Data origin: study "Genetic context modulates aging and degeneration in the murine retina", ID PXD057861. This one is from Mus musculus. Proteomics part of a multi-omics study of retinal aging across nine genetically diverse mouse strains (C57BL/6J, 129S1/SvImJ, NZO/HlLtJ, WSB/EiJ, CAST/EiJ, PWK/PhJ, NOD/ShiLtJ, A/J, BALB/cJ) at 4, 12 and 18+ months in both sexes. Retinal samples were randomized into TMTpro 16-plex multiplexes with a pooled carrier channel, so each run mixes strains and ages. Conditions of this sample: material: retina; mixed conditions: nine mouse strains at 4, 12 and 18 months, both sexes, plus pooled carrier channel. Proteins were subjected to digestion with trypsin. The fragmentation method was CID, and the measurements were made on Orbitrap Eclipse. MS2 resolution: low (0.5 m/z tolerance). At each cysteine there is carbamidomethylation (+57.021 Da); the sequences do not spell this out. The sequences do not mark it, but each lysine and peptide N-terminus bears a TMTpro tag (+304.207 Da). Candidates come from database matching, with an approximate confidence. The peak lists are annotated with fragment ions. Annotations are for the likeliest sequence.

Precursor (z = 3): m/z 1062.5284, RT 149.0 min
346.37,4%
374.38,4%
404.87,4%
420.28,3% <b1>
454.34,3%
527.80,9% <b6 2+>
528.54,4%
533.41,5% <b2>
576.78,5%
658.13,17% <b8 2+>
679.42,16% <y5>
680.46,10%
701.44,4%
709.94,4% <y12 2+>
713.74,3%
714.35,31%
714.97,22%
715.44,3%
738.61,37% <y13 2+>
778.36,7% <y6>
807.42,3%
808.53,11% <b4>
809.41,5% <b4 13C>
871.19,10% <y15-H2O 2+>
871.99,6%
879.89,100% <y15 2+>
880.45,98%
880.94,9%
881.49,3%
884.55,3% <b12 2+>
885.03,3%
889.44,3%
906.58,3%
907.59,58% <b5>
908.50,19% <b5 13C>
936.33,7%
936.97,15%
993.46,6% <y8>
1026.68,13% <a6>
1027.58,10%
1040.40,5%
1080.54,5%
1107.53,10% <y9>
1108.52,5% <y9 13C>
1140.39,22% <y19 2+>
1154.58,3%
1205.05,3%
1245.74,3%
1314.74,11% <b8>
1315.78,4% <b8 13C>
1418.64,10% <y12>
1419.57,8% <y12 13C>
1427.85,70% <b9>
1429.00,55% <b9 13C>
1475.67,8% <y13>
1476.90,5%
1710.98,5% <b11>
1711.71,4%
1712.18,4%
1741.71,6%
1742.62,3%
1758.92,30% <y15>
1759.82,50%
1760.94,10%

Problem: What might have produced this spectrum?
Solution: DLFQVFPYIPWGPDVNNTVCTNER
Est. probability: 99%
Also possible: none close

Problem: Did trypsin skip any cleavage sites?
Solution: Zero missed sites.

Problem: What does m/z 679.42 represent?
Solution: m/z 679.42 is assigned as y5, that is, the last 5 residues (CTNER), charge 1+.